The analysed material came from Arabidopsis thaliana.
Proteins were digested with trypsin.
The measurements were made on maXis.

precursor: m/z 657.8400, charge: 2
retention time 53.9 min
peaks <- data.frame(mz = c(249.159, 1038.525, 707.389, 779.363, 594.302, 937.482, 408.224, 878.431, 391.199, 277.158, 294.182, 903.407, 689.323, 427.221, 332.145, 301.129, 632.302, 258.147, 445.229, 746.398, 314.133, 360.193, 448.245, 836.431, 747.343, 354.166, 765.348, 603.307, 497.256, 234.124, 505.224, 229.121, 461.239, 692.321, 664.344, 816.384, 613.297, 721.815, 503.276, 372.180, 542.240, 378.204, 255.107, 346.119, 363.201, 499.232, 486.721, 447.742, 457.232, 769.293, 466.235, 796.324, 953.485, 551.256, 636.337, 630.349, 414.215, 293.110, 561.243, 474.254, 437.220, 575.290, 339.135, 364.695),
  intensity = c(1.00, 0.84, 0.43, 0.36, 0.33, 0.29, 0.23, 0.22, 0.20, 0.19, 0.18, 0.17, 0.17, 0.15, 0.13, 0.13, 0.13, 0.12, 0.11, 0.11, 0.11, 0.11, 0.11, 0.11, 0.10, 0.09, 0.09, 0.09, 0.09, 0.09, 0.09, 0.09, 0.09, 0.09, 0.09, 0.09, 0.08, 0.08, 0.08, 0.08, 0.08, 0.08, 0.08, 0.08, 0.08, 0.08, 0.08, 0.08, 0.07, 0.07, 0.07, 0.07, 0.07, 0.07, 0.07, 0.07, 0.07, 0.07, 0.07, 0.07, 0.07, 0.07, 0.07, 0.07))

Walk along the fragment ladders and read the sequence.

The neutral mass of the precursor (m/z 657.8400, 2+) is 1313.665 Da.

Reading the y ions from the C-terminus, with water plus a proton (19.018) as the start:
y2 294.182: +275.164 = a mass that would fit F + K
y3 408.224: +114.042 = N
y4 594.302: +186.078 = W
y5 707.389: +113.087 = L/I
y6 836.431: +129.042 = E
y7 937.482: +101.051 = T
y8 1038.525: +101.043 = T
Remaining mass between the last y ion and MH+: 276.15 = a mass that would fit L/I + Y

Reading the b ions from the N-terminus, with a proton (1.007) as the start:
b2 277.158: +276.151 = a mass that would fit L/I + Y
b3 378.204: +101.046 = T

Putting the steps together: <276.151>TTELWN<275.164>. This is not a full sequence. L stands for leucine or isoleucine, which have the same mass.

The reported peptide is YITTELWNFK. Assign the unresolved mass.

YI accounts for the 276.151 gap (calc. 276.147).
FK accounts for the 275.164 gap (calc. 275.163).
The peptide's calculated mass is 1313.666 Da.

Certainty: 0.99
Annotation:
249.16: a2
277.16: b2
294.18: y2
301.13: internal WN
314.13: internal TTE-H2O
332.15: internal TTE
360.19: b3-H2O
378.20: b3
391.20: y3-NH3
408.22: y3
414.22: internal LWN
445.23: internal ITTE
461.24: b4-H2O
594.30: y4
707.39: y5
836.43: y6
937.48: y7
1038.53: y8